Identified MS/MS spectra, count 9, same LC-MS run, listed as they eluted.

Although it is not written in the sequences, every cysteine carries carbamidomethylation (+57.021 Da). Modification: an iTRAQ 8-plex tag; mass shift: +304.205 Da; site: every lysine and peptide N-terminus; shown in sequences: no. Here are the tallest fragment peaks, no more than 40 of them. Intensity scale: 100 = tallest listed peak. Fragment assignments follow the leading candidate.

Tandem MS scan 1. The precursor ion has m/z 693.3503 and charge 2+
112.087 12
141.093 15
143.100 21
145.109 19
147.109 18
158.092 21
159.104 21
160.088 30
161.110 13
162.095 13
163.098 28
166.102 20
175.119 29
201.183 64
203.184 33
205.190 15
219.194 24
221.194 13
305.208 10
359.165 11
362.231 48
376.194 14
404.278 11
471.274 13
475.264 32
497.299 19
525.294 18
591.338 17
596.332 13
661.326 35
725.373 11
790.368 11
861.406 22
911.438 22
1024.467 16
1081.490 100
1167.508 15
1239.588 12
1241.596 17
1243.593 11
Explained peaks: y1 +R = 175.119, y4 +GSG = 376.194, y5 +V = 475.264, y7 +GE = 661.326, y8 +E = 790.368, y9 +A = 861.406, y10 +Y = 1024.467, b1 +G = 362.231, b2 +Y = 525.294, b3 +A = 596.332, b4 +E = 725.373, b6 +GE = 911.438, y1-17 = 158.092, y4-17 = 359.165, a2 = 497.299, immonium R-17 = 112.087
Potential peptides: {"GYAEGEVGSGR": "99%"}
Monoisotopic mass: 1384.6890 Da
Precursor mass error: -2.1 ppm
Protein: Chloroplastic outer envelope membrane protein homolog (MAE_39210, B0JQ19)
Measured neutral mass: 1384.686 Da

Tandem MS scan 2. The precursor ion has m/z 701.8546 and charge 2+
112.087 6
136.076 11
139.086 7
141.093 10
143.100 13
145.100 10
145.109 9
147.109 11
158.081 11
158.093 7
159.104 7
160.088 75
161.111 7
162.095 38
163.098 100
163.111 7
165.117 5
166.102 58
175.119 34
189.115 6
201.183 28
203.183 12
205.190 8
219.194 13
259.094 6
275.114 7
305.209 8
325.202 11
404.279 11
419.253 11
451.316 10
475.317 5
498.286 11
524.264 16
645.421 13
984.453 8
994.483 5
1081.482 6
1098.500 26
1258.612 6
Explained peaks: y1 +R = 175.119, y8 = 984.453, b1 +N = 419.253, b6 = 994.483, y1-17 = 158.093, immonium R-17 = 112.087, immonium Y = 136.076
Potential peptides: {"NSCTLNYAR": "90%"}
Monoisotopic mass: 1401.6978 Da
Precursor mass error: -2.2 ppm
Protein: Peptidase M61 (MAE_39100, B0JQ08)
Measured neutral mass: 1401.695 Da

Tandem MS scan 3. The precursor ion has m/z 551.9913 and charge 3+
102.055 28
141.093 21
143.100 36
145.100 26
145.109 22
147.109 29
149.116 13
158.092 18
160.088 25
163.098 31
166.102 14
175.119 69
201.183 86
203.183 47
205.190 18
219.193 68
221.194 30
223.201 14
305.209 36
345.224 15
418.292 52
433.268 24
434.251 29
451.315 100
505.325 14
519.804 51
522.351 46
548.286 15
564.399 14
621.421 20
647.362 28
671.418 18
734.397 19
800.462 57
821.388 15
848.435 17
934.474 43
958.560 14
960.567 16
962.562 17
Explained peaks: y1 +K = 451.315, y2 +L = 564.399, b1 +Q = 433.268, b5 = 848.435, immonium E = 102.055
Potential peptides: {"QTGQEIELK": "90%"}
Monoisotopic mass: 1652.9559 Da
Precursor mass error: -2.3 ppm
Protein: Single-stranded nucleic acid binding protein (MAE_04010, B0JN59)
Measured neutral mass: 1652.952 Da

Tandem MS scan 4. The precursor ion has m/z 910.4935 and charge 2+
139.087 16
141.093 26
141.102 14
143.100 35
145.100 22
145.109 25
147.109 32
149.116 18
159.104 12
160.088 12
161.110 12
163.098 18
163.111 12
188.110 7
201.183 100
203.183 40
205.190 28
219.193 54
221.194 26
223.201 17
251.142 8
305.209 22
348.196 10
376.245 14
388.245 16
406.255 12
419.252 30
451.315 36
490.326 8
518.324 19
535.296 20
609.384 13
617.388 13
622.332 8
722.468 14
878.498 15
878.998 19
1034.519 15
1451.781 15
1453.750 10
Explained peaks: y1 +K = 451.315, y3 +GT = 609.384, y4 +L = 722.468, y5^2 +D = 419.252, b1 +T = 406.255, b2 +E = 535.296, b3 +S = 622.332, b7-64 = 1034.519, prec-64^2 = 878.498, intact tag = 305.209, prec-64^2 13C = 878.998
Potential peptides: {"TESTM(ox)LDLGTK": "99%"}
Monoisotopic mass: 1818.9858 Da
Precursor mass error: -7.4 ppm
Protein: Thioredoxin domain-containing protein (MAE_59730, B0JJ87)
Measured neutral mass: 1818.972 Da

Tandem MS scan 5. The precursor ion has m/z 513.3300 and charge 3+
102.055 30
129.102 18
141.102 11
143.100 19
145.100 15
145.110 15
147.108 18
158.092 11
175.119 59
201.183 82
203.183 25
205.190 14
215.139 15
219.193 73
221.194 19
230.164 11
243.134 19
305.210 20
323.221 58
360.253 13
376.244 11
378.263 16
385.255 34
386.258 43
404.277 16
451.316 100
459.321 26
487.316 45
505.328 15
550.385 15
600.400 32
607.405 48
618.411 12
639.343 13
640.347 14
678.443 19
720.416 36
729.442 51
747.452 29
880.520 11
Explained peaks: y1 +K = 451.316, y2 +V = 550.385, y3 +G = 607.405, y4 +A = 678.443, b2 +TV = 505.328, b3 +L = 618.411, b4 +E = 747.452, b2-18 = 487.316, b3-18 = 600.400, b4-18 = 729.442, a1 = 378.263, immonium E = 102.055, intact tag = 305.210
Potential peptides: {"TVLELAGVK": "95%", "VTLELAGVK": "5%"}
Monoisotopic mass: 1536.9701 Da
Precursor mass error: -1.2 ppm
Protein: Small ribosomal subunit protein uS5 (rpsE, B0JHY7)
Measured neutral mass: 1536.968 Da

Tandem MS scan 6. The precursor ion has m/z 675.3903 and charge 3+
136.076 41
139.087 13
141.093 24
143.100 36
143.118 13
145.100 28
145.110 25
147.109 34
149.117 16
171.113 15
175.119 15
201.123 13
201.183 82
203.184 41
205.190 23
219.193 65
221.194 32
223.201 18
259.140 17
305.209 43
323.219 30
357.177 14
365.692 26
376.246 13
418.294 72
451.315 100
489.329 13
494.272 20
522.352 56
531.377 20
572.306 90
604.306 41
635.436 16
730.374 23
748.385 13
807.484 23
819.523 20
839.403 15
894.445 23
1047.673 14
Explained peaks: y1 +K = 451.315, y2 +A = 522.352, y3 +L = 635.436, y5 +GD = 807.484, b4 = 748.385, b4-18 = 730.374, intact tag = 305.209
Potential peptides: {"TNNNVSLGLGDLAK": "90%"}
Monoisotopic mass: 2023.1523 Da
Precursor mass error: -1.6 ppm
Protein: Photosystem II extrinsic protein V (psbV, B0JSW0)
Measured neutral mass: 2023.149 Da

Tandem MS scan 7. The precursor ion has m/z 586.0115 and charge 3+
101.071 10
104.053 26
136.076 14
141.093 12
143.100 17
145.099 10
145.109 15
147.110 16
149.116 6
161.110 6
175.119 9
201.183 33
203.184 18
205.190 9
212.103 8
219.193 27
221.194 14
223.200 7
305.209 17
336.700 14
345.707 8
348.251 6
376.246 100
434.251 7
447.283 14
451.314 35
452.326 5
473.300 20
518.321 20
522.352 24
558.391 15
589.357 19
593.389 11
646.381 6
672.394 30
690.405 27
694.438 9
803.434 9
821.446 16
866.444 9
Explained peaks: y1 +K = 451.314, y2 +A = 522.352, y3 +A = 593.389, y4 +T = 694.438, b1 +A = 376.246, b2 +A = 447.283, b3 +A = 518.321, b4 +A = 589.357, b5 +T = 690.405, b6 +M = 821.446, b5-18 = 672.394, b6-18 = 803.434, a1 = 348.251, immonium Q = 101.071, immonium M = 104.053, intact tag = 305.209
Potential peptides: {"AAAATMLQTAAK": "99%"}
Monoisotopic mass: 1755.0174 Da
Precursor mass error: -2.7 ppm
Protein: VWFA domain-containing protein (MAE_50360, B0JWX1)
Measured neutral mass: 1755.013 Da

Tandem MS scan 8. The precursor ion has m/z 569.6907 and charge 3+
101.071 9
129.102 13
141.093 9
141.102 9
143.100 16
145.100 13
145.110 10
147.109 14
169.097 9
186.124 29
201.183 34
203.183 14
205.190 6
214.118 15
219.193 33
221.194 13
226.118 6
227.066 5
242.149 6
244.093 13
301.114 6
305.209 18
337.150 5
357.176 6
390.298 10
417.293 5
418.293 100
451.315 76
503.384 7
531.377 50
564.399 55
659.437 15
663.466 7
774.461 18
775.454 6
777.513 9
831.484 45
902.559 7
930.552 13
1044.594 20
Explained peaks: y1 +K = 451.315, y2 +L = 564.399, y3 +V = 663.466, y4 +N = 777.513, b1 +L = 418.293, b2 +I = 531.377, b3 +Q = 659.437, b4 +D = 774.461, b5 +G = 831.484, b6 +V = 930.552, b7 +N = 1044.594, a1 = 390.298, a2 = 503.384, a6 = 902.559, internal-VN-28 = 186.124, internal-VN = 214.118, internal-IQ = 242.149, internal-QD = 244.093, internal-QDG = 301.114, internal-IQD = 357.176, immonium Q = 101.071, intact tag = 305.209
Potential peptides: {"LIQDGVNVLK": "99%"}
Monoisotopic mass: 1706.0552 Da
Precursor mass error: -2.9 ppm
Protein: Porin type major outer membrane protein (MAE_06090, B0JPC0)
Measured neutral mass: 1706.050 Da

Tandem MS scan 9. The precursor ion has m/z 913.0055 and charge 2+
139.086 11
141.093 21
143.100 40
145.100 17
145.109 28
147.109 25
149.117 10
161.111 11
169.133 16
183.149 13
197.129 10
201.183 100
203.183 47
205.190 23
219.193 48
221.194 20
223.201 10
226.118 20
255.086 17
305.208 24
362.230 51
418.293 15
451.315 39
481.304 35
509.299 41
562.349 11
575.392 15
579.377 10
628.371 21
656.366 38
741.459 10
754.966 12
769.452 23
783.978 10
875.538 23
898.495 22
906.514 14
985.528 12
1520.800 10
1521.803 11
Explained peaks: y1 +K = 451.315, y2 +Q = 579.377, b1 +G = 362.230, b2 +F = 509.299, b3 +F = 656.366, b4 +L = 769.452, b5 +E = 898.495, b6 +S = 985.528, y2-17 = 562.349, a2 = 481.304, a3 = 628.371, a4 = 741.459, intact tag = 305.208
Potential peptides: {"GFFLESFNQK": "99%"}
Monoisotopic mass: 1824.0031 Da
Precursor mass error: -3.7 ppm
Protein: dTDP-4-dehydrorhamnose 3,5-epimerase (rfbC, B0JFP5)
Measured neutral mass: 1823.996 Da

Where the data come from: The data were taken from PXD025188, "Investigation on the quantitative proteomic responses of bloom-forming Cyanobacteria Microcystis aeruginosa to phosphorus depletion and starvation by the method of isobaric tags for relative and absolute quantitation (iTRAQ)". The sample is from Microcystis aeruginosa. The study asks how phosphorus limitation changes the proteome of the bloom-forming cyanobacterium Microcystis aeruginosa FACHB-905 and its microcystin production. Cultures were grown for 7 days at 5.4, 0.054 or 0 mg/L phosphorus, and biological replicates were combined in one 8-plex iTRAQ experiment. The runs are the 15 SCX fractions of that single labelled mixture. Experimental condition: strain: FACHB-905; material: cells; medium: BG-11 with varied phosphorus; time: 7 days; mixed conditions: phosphorus 5.4 mg/L (2 replicates), 0.054 mg/L (3 replicates), 0 mg/L (3 replicates); fraction: SCX fraction 6. The proteins underwent trypsin digestion. MS2 spectra: HCD, acquired on Q Exactive HF.